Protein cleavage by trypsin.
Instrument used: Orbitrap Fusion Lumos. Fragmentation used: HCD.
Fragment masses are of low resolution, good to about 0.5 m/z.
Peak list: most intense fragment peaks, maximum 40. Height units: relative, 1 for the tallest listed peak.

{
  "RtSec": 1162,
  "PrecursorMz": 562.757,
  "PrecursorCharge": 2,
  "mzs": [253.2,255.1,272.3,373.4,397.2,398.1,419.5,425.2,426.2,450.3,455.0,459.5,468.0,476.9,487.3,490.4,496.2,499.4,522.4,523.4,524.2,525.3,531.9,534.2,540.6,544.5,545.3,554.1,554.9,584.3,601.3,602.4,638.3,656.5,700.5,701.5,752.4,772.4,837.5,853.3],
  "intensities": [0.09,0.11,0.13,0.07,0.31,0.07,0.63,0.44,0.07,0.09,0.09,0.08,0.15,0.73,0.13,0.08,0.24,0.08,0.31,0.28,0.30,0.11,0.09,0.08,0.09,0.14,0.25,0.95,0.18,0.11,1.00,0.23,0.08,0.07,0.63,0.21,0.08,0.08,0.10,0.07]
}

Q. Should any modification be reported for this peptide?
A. None.

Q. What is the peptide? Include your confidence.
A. GDDHVNNTPR (99%)

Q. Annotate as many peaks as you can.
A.
y2 +PR: 272.3
y3 +T: 373.4
y4 +N: 487.3
y5 +N: 601.3
y6 +V: 700.5
y7 +H: 837.5
y7^2: 419.5
y8^2 +D: 476.9
y9^2 +D: 534.2
b4: 425.2
b5 +V: 524.2
b6 +N: 638.3
b7 +N: 752.4
b8 +T: 853.3
y2-NH3: 255.1
y5-NH3: 584.3
a4: 397.2
a5: 496.2
precursor-H2O^2: 554.1
b4 iso1: 426.2
b5 iso1: 525.3
y5 iso1: 602.4
y6 iso1: 701.5

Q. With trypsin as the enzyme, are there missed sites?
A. There are none.

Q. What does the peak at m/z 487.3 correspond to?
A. Peak m/z 487.3 -> y4: the last 4 residues (NTPR), charge 1+.

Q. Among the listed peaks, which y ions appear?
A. y2, y3, y4, y5, y6, y7, y8 and y9.

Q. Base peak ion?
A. m/z 601.3, ion y5, the last 5 residues (NNTPR), charge 1+.